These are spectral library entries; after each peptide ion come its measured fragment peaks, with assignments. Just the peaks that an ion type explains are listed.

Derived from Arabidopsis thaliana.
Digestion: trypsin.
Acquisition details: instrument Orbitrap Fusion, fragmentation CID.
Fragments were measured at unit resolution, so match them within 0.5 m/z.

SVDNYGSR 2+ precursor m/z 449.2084
711.41 (100) y6
712.38 (38) y6 M+1
319.25 (24) y3
159.07 (23) a2
187.17 (21) b2
596.31 (6) y5
562.28 (6) b5-NH3
561.30 (5) b5-H2O
482.24 (4) y4
563.25 (2) b5-NH3 M+1
Estimated confidence: high

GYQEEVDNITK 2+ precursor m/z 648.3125
639.34 (100) parent-H2O++
538.38 (90) y9++
947.71 (53) y8
689.40 (52) y6
590.49 (47) y5
706.20 (34) b6
818.45 (32) y7
1031.48 (18) b9-NH3
948.62 (17) y8 M+1
607.21 (16) b5
475.29 (15) y4
248.05 (15) y2
819.52 (10) y7 M+1
193.12 (8) a2
349.18 (8) b3
1131.32 (8) b10-H2O
Estimated confidence: high

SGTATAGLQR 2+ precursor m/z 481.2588
472.26 (100) parent-H2O++
409.28 (9) y8++
471.26 (6) b6-H2O
544.36 (6) y5
716.31 (5) y7
317.14 (4) b4
303.21 (4) y2
418.09 (3) b5
Estimated confidence: high

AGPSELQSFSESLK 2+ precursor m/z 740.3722
676.79 (100) y12++
731.84 (66) parent-H2O++
683.58 (27) b7
797.45 (24) y7
1038.67 (15) y9
705.11 (15) y13++
925.47 (14) y8
537.40 (14) b6-H2O
798.46 (10) y7 M+1
563.24 (9) y5
710.41 (8) y6
476.33 (7) y4
424.34 (6) b5-H2O
Estimated confidence: high

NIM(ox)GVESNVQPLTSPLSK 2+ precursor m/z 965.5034
842.61 (100) y8
1088.81 (32) b10
852.38 (27) y16++
444.41 (23) y4
1400.05 (23) y13 or b13
531.35 (22) b5 or y5
861.46 (17) b8
1183.74 (15) y11
1556.18 (10) y15
Estimated confidence: high

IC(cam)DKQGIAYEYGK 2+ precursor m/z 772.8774
659.29 (100) y5
716.43 (93) y12++
900.49 (91) y8
730.29 (59) y6
886.51 (57) b8
763.61 (51) parent-H2O++
815.50 (44) b7
645.19 (37) b5
274.20 (25) b2
628.43 (23) b5-NH3
Estimated confidence: high